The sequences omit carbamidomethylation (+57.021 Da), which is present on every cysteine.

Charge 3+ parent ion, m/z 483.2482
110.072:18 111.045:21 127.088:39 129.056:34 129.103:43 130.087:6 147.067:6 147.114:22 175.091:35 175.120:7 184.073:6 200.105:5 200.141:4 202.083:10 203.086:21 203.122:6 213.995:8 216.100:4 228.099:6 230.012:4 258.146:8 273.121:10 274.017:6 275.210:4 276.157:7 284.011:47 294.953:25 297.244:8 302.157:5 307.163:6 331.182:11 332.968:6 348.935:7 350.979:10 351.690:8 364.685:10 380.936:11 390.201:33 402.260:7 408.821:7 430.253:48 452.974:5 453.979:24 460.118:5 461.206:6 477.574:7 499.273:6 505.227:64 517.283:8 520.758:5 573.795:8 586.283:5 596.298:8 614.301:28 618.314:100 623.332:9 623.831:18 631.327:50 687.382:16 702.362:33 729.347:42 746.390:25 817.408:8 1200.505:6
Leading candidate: KAMVSNAQLDNEK
How sure: confident
Other candidates: -
Calculated mass: 1446.7137 Da | Explained intensity: 60% | Backbone bonds with an ion: 11 of 12 | Precursor neutral mass: 1446.723 Da | Order taken from the database: K1-A2
Identified fragments: 129.103: y1-H2O, 130.087: y1-NH3, 147.114: y1, 175.091: internal AM-CO, 184.073: internal SN-H2O, 200.105: internal AQ, 200.141: b2, 202.083: internal SN, 203.086: internal AM, 258.146: y2-H2O, 273.121: internal SNA, 276.157: y2, 302.157: internal AMV, 307.163: b6-H2O²⁺, 331.182: b3, 351.690: b7²⁺, 364.685: y6-H2O²⁺, 390.201: y3, 430.253: b4, 477.574: precursor-NH3³⁺, 499.273: b5-H2O, 505.227: y4, 517.283: b5, 614.301: b6-NH3, 618.314: y5, 631.327: b6, 702.362: b7, 729.347: y6-NH3, 817.408: y7

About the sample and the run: Sample source (organism): Homo sapiens. Enzyme used for proteolysis: trypsin. Fragmented by HCD.